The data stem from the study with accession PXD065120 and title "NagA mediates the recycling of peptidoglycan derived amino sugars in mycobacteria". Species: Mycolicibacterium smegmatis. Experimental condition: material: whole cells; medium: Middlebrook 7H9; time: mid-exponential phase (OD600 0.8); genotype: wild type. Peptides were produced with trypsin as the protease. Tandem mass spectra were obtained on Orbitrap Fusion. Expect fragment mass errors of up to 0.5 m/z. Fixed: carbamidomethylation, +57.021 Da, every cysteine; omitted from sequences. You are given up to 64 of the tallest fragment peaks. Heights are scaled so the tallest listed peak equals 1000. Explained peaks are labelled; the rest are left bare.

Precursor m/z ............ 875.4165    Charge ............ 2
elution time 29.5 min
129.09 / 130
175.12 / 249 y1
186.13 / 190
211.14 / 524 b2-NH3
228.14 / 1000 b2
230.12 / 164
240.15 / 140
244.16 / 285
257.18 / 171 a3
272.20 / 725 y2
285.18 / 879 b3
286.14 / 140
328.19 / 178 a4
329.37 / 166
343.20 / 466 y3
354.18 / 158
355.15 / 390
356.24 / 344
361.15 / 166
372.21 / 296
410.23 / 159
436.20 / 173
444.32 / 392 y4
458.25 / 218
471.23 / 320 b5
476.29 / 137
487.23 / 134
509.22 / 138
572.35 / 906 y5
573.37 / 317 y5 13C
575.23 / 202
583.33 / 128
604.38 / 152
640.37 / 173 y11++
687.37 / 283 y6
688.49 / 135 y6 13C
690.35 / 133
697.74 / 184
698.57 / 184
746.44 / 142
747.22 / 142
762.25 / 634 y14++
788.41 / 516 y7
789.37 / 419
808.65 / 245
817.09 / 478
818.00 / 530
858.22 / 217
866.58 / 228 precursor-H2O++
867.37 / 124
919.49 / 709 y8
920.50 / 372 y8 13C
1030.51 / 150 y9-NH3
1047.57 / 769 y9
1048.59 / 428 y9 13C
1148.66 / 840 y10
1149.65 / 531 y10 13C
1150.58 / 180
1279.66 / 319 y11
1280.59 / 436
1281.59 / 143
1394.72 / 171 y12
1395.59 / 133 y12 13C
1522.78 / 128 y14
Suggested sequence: VQGADMTQMTDKTAPR
Posterior probability: 0.99
Modifications: none
Calculated monoisotopic mass: 1748.8186 Da
Mass error: -0.1 ppm
Matched intensity: 63%
Source protein: Broad-specificity linear acyl-CoA dehydrogenase FadE5 (fadE5, Q3L887)
Location: 327-342
Neutral mass: 1748.818 Da
Order not fixed by the main ion series: V1-Q2